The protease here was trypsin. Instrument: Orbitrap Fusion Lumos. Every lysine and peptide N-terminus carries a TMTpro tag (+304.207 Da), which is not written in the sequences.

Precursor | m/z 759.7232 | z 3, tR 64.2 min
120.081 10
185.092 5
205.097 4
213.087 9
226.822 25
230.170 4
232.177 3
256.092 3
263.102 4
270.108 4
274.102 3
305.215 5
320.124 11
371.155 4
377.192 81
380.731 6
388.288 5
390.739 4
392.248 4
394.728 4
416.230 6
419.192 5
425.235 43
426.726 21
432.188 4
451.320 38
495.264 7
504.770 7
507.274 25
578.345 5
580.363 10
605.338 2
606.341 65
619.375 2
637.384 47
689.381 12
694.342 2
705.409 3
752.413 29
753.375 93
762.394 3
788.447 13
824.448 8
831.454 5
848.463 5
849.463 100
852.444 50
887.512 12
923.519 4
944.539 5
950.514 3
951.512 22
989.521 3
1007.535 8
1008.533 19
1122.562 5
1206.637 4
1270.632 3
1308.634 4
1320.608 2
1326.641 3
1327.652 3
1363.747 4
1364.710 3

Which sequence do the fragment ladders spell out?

At charge 3+, a precursor m/z of 759.7232 gives a neutral mass of 2276.148 Da.

y ions: C-terminus first, starting mass water plus a proton (19.018):
y1 451.320: +432.302 = K(+304.21)
y2 580.363: +129.043 = E
y3 637.384: +57.021 = G
y4 752.413: +115.029 = D
y5 849.463: +97.050 = P
y6 950.514: +101.051 = T
y7 1007.535: +57.021 = G
y8 1122.562: +115.027 = D
y10 1326.641: +204.079 = a gap, perhaps F + G
MH+ minus the last y ion: 950.51 = a stretch of undetermined residues

Beginning at a proton (1.007), read the b ions from the N-terminus:
b1 392.248: +391.241 = S with the terminal +304.21
b2 507.274: +115.026 = D
b3 606.341: +99.067 = V
b4 753.375: +147.034 = M(+15.99)
b5 852.444: +99.069 = V
b6 951.512: +99.068 = V
b7 1008.533: +57.021 = G
b9 1270.632: +262.099 = a gap, perhaps D + F, or M + M
b10 1327.652: +57.020 = G

Between the cleavages of b 1008.533 and y 1122.562, by the precursor mass: 147.07 = F

Calculated mass 2276.149 Da; matched peptide SDVM[Oxidation]VVGFDGTPDGEK.

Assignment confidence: 99%
Explained peaks: {"120.081": "immonium F", "185.092": "internal-PD-CO", "205.097": "internal-GF", "213.087": "internal-PD", "256.092": "internal-DGT-H2O", "263.102": "internal-FD", "270.108": "internal-PDG", "274.102": "internal-DGT", "305.215": "tag ion", "320.124": "internal-GFD", "371.155": "internal-DGTP", "392.248": "b1", "416.230": "y5-H2O²⁺", "419.192": "internal-VGFD", "425.235": "y5²⁺", "451.320": "y1", "495.264": "y7-H2O²⁺", "507.274": "b2", "578.345": "a3", "580.363": "y2", "606.341": "b3", "619.375": "y3-H2O", "637.384": "y3", "689.381": "b4-CH4SO", "752.413": "y4", "753.375": "b4", "788.447": "b5-CH4SO", "824.448": "a5", "831.454": "y5-H2O", "849.463": "y5", "852.444": "b5", "887.512": "b6-CH4SO", "923.519": "a6", "944.539": "b7-CH4SO", "950.514": "y6", "951.512": "b6", "989.521": "y7-H2O", "1007.535": "y7", "1008.533": "b7", "1122.562": "y8", "1206.637": "b9-CH4SO", "1270.632": "b9", "1308.634": "y10-H2O", "1326.641": "y10", "1327.652": "b10", "1364.710": "b11-CH4SO"}